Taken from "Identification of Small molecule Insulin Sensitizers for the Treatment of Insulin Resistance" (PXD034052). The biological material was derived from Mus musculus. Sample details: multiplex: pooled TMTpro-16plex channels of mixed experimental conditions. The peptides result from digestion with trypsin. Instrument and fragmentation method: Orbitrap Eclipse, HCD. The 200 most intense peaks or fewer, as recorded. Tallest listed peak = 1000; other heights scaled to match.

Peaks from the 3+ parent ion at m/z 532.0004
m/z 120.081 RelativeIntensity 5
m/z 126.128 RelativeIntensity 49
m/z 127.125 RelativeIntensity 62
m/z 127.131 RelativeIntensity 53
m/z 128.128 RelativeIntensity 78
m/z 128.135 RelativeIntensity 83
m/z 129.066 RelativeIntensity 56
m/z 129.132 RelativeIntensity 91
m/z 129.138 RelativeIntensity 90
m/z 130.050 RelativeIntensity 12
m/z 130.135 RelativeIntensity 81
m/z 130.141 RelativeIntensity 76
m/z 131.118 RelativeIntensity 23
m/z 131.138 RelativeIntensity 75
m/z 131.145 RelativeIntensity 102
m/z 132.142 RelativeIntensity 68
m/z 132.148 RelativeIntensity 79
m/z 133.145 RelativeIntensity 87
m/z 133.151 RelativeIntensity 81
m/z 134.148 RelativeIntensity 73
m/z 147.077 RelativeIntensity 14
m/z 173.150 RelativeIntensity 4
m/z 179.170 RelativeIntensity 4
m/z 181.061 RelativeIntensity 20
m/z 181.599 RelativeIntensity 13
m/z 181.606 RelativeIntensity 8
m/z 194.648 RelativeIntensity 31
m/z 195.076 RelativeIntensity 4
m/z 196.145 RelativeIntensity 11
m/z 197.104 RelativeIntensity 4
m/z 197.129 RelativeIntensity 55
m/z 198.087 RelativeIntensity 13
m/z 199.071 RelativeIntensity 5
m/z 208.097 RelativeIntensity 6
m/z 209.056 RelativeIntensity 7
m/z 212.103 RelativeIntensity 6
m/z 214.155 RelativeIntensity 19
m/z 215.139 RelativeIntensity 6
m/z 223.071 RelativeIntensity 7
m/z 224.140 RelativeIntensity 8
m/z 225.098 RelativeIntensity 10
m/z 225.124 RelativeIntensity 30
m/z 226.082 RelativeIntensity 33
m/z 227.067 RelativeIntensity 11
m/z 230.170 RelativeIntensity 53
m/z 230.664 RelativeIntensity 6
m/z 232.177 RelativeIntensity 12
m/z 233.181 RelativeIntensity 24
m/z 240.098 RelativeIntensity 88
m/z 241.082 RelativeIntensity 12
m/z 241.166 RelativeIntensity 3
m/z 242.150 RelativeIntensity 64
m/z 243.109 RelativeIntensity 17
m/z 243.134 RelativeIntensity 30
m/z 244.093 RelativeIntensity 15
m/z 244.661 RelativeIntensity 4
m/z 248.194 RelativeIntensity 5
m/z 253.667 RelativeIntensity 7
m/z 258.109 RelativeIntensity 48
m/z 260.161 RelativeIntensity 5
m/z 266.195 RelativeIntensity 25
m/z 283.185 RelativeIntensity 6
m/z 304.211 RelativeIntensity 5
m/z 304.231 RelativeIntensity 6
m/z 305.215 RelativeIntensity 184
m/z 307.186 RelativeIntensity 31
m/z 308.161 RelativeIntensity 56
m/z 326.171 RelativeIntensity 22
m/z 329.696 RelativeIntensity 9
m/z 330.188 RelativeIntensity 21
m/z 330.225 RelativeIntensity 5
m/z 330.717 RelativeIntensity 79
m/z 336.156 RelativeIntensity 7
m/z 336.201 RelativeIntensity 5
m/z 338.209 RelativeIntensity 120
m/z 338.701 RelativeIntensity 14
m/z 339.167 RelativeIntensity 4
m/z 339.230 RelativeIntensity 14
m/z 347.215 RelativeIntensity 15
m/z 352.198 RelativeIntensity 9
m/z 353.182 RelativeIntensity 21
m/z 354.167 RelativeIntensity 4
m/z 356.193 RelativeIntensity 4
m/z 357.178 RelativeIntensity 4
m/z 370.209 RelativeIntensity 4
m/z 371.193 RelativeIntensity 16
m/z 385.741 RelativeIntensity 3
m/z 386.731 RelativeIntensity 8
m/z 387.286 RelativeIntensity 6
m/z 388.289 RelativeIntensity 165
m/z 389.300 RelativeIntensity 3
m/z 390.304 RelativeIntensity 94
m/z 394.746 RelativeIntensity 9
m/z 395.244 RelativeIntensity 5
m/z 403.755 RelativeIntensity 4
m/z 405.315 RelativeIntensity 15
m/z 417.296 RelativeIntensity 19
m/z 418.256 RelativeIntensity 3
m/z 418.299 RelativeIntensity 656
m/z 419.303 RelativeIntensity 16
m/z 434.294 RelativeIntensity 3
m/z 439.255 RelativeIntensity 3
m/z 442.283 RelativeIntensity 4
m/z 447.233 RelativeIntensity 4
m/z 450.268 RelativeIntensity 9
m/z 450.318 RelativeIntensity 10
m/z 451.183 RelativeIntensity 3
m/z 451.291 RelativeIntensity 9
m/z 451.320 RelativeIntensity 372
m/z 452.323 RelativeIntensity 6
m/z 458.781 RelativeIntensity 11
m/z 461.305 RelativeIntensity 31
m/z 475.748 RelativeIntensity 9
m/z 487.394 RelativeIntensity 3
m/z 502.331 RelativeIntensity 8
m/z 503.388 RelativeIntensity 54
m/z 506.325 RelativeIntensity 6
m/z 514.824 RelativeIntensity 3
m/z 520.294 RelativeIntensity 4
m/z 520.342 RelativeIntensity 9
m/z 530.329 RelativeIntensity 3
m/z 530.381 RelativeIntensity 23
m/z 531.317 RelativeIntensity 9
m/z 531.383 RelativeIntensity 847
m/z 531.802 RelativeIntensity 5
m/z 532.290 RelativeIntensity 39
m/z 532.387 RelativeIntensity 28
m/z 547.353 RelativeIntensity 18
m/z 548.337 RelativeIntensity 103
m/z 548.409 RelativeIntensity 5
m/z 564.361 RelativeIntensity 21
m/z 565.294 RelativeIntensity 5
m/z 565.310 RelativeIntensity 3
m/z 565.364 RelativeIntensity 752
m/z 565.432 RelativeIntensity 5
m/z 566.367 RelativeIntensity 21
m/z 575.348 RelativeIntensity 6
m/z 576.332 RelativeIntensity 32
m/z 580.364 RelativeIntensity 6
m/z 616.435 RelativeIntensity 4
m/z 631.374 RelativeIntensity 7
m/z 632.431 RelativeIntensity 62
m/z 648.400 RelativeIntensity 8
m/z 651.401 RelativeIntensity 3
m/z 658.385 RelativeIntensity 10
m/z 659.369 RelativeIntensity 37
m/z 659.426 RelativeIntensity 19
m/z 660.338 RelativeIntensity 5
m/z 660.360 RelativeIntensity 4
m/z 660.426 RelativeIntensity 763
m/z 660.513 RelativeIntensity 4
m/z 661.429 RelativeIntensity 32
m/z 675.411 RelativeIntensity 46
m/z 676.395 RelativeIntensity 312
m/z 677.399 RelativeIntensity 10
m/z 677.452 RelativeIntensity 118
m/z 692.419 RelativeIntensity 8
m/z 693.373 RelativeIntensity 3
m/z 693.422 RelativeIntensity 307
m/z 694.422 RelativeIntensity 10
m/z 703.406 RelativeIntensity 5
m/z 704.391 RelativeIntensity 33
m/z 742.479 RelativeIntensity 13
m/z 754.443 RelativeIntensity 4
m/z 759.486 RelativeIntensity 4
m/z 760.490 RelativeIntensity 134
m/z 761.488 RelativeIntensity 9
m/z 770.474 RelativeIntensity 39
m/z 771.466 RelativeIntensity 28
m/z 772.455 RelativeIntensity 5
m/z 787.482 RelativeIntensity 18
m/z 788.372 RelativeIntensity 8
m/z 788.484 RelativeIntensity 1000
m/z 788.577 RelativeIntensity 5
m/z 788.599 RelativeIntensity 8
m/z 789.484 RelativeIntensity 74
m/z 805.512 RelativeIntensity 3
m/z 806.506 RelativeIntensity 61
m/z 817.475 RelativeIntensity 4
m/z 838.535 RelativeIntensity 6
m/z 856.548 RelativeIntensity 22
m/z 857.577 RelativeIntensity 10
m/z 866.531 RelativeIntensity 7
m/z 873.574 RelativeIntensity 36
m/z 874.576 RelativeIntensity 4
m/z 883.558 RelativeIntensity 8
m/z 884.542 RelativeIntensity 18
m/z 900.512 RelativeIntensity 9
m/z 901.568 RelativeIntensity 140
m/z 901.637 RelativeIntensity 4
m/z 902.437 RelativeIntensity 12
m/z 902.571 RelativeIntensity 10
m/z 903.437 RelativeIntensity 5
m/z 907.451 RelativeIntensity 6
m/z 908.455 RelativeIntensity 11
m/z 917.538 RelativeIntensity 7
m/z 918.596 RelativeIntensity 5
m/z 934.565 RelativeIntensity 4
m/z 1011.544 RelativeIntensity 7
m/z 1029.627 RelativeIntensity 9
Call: [TMTpro]-LIEQLQGGK[TMTpro]
Conf.: favoured, 75%
Fragment matches:
451.32  y1
565.36  y3
283.19  y3++
693.42  y4
347.22  y4++
806.51  y5
403.76  y5++
934.57  y6
418.30  b1
660.43  b3
788.48  b4
901.57  b5
1029.63  b6
434.29  y1-NH3
547.35  y3-H2O
548.34  y3-NH3
675.41  y4-H2O
676.40  y4-NH3
338.70  y4-NH3++
917.54  y6-NH3
770.47  b4-H2O
883.56  b5-H2O
884.54  b5-NH3
390.30  a1
503.39  a2
632.43  a3
760.49  a4
873.57  a5
214.16  int QL-CO
215.14  int IE-CO
225.12  int IE-H2O
240.10  int EQ-H2O
242.15  int QL
243.11  int QGG
243.13  int IE
258.11  int EQ
353.18  int IEQ-H2O
356.19  int LQGG
370.21  int QLQ
371.19  int IEQ
305.22  intact tag
126.13  tag reporter
127.13  tag reporter
127.13  tag reporter
128.13  tag reporter
128.14  tag reporter
129.13  tag reporter
129.14  tag reporter
130.14  tag reporter
130.14  tag reporter
131.14  tag reporter
131.15  tag reporter
132.14  tag reporter
132.15  tag reporter
133.15  tag reporter
133.15  tag reporter
134.15  tag reporter
419.30  b1 M+1
452.32  y1 M+1
566.37  y3 M+1
661.43  b3 M+1
677.40  y4-NH3 M+1
694.42  y4 M+1
761.49  a4 M+1
789.48  b4 M+1
874.58  a5 M+1
902.57  b5 M+1